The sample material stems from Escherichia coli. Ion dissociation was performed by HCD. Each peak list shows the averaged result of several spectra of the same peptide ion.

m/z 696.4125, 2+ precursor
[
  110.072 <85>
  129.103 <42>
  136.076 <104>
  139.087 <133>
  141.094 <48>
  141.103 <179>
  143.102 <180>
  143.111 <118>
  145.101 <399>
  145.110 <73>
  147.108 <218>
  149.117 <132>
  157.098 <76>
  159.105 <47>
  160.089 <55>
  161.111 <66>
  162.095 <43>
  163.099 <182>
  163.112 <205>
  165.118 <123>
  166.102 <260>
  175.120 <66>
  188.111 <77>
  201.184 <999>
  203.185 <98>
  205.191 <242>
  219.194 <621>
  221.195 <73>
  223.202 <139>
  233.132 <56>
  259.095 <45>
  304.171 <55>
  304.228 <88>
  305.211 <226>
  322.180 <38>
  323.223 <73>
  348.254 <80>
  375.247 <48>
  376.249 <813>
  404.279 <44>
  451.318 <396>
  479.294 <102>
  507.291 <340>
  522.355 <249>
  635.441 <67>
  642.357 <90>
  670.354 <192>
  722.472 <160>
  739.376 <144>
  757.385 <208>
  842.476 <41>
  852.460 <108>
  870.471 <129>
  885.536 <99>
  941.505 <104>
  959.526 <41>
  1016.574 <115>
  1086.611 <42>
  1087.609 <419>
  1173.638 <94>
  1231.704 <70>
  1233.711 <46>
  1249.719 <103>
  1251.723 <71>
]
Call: [+304.2054]-AMYSIAK[+304.2054]
ID confidence: almost certain
Mods: an iTRAQ 8-plex tag on the N-terminus and an iTRAQ 8-plex tag on K7; Share of listed intensity explained: 37%; Cleavages seen: 6 of 6; From protein: Tryptophanase (tnaA, P0A853); Position in protein: 212-218; Species: Escherichia coli
Peak labels: 451.318 y1 +K[+304.2054]; 522.355 y2 +A; 635.441 y3 +I; 722.472 y4 +S; 885.536 y5 +Y; 1016.574 y6 +M; 376.249 b1 +[+304.2054]-A; 507.291 b2 +M; 670.354 b3 +Y; 757.385 b4 +S; 870.471 b5 +I; 941.505 b6 +A; 739.376 b4-H2O; 852.460 b5-H2O; 348.254 a1; 479.294 a2; 642.357 a3; 842.476 a5; 136.076 imm. Y; 305.211 tag ion